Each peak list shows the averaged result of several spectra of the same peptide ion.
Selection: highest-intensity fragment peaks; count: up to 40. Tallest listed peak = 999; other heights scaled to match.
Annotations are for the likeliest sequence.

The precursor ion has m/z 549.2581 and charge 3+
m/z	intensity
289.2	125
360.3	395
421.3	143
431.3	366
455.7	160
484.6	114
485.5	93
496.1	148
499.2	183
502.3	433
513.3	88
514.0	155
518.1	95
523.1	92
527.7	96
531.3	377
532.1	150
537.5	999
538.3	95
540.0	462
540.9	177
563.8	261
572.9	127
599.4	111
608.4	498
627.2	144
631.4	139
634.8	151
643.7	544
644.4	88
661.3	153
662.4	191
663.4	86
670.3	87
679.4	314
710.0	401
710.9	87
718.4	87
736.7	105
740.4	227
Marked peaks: 289.2 y2; 360.3 y3; 421.3 b7 2+; 431.3 y4; 502.3 y5; 563.8 b10-H2O 2+; 572.9 b10 2+; 608.4 b11 2+; 631.4 y6; 643.7 b12 2+; 679.4 b13 2+; 718.4 y7; 740.4 b6
Proposed sequence: HTDC(+57.02)IITSSEAAANR (prob. 99%)
Modifications: carbamidomethylation on C4
Formula: C65H108N22O26S
Theoretical neutral mass: 1644.7526 Da
Cleavages seen: 8 of 14
Protein match: Probable gamma-glutamyl phosphate reductase (pro1, Q9UT44)

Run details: Taxon: Schizosaccharomyces pombe. The data were collected using CID fragmentation. Fragments were measured at unit resolution, so match them within 0.5 m/z.